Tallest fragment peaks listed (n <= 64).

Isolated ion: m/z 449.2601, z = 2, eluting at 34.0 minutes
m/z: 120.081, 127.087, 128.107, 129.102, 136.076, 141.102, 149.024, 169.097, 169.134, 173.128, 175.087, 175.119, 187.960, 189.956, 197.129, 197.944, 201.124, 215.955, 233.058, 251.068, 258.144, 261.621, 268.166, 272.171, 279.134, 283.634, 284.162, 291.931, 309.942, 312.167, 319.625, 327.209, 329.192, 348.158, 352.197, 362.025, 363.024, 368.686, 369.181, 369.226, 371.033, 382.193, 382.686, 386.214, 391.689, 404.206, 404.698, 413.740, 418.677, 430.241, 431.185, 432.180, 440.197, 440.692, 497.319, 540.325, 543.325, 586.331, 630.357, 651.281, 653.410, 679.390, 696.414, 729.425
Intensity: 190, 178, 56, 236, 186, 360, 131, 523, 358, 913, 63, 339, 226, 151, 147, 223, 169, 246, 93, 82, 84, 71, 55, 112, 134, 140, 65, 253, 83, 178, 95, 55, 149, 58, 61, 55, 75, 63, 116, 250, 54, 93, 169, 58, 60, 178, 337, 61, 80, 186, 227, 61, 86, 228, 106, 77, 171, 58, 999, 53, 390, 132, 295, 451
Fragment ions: y_1 at 175.119; y_3 at 329.192; y_4 at 430.241; y_5 at 543.325; y_6 at 630.357; y_7 at 729.425; y_8(2+) at 413.740; b_2 at 169.097; b_3 at 268.166; y_3-NH3 at 312.167; a_2 at 141.102; internal-PVS at 284.162
What it could be:
- APVSITPGR 99%
Modified residues: none
Calculated mass: 896.5080 Da
Precursor error: -2.6 ppm
Matched intensity: 30%
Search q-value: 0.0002
Source protein: PiggyBac transposable element-derived protein domain-containing protein (PTSG_06667, F2UFN2)
Protein positions: 279-287

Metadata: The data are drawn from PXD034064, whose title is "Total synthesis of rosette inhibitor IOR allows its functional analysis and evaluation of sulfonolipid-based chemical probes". Cleavage enzyme: trypsin.